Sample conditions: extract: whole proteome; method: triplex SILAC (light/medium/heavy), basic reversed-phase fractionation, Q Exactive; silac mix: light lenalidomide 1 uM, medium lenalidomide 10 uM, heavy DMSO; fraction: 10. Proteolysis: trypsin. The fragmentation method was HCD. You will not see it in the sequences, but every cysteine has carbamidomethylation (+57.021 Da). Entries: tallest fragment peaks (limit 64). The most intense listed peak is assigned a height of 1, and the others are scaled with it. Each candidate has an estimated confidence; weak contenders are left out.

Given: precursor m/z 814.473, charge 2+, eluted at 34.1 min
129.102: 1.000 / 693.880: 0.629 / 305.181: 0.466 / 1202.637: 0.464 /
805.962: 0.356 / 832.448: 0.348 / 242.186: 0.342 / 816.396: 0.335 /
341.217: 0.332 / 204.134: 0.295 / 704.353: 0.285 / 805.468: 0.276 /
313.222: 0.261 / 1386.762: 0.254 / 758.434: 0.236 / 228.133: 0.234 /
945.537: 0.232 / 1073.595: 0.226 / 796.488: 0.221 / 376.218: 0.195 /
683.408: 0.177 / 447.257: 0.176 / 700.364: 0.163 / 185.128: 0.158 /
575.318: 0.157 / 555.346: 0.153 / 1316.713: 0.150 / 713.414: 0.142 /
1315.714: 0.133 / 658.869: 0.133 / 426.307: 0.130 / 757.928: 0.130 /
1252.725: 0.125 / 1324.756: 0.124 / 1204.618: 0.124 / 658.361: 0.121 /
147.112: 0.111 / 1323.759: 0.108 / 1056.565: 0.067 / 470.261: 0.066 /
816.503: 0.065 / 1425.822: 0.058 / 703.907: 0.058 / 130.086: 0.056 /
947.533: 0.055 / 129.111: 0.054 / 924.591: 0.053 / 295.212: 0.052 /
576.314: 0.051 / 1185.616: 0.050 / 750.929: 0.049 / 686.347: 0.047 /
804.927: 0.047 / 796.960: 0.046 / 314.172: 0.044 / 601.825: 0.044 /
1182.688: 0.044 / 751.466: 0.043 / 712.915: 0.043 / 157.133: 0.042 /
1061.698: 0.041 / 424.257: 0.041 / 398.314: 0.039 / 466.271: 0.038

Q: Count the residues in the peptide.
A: 15 amino acid residues.

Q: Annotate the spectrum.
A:
* 147.11 = y1
* 204.13 = y2
* 305.18 = y3
* 376.22 = y4
* 447.26 = y5
* 575.32 = y6
* 704.35 = y7
* 832.45 = y8
* 945.54 = y9
* 1073.60 = y10
* 1202.64 = y11
* 601.83 = y11^2
* 1315.71 = y12
* 658.36 = y12^2
* 1386.76 = y13
* 693.88 = y13^2
* 757.93 = y14^2
* 242.19 = b2
* 313.22 = b3
* 426.31 = b4
* 555.35 = b5
* 683.41 = b6
* 796.49 = b7
* 924.59 = b8
* 1252.73 = b11
* 1323.76 = b12
* 712.92 = b13^2
* 129.10 = y1-18
* 130.09 = y1-17
* 686.35 = y7-18
* 1056.57 = y10-17
* 1185.62 = y11-17
* 295.21 = b3-18
* 703.91 = b13-18^2
* 398.31 = a4
* 805.47 = precursor-18^2
* 805.96 = precursor-17^2
* 157.13 = AI-28 internal
* 185.13 = AI internal
* 314.17 = AIE internal
* 658.87 = y12^2 isotope
* 758.43 = y14^2 isotope
* 1316.71 = y12 isotope
* 1324.76 = b12 isotope

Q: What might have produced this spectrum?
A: LKAIEQLKEQAATGK
P(correct): 0.99
Could also be: none close

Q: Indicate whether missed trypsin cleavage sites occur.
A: 2, namely after K2 and K8.

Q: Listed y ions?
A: y1, y2, y3, y4, y5, y6, y7, y8, y9, y10, y11, y12, y13 and y14.